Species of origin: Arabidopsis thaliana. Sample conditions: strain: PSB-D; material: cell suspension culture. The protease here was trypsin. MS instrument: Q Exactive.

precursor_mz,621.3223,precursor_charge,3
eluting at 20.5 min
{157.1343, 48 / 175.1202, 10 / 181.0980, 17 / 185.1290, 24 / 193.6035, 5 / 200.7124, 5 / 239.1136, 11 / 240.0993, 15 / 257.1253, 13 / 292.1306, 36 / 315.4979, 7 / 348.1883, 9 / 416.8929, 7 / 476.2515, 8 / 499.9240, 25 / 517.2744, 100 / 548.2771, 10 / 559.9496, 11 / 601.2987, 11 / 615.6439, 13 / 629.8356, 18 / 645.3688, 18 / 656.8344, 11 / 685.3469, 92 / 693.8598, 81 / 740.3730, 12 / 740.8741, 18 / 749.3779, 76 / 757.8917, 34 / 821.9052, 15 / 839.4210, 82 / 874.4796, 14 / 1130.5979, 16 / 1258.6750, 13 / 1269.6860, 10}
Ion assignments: y1 175.1202, y5 517.2744, y6 645.3688, y8 874.4796, y10 1130.5979, y11 2+ 629.8356, y12 2+ 693.8598, y13 2+ 757.8917, y14 2+ 839.4210, y14 3+ 559.9496, b2 185.1290, b3 348.1883, b4 476.2515, y12-NH3 2+ 685.3469, y13-NH3 2+ 749.3779, a2 157.1343, p-NH3 3+ 615.6439, int. QQ 257.1253, int. YQ 292.1306
Rank 1: ALYQQQQQTQKPSASR, 99%
Modifications: none
Molecular formula: C78H128N26O27
Theoretical neutral mass: 1860.9442 Da
Share of listed intensity explained: 78%
Backbone bonds with an ion: 9 of 15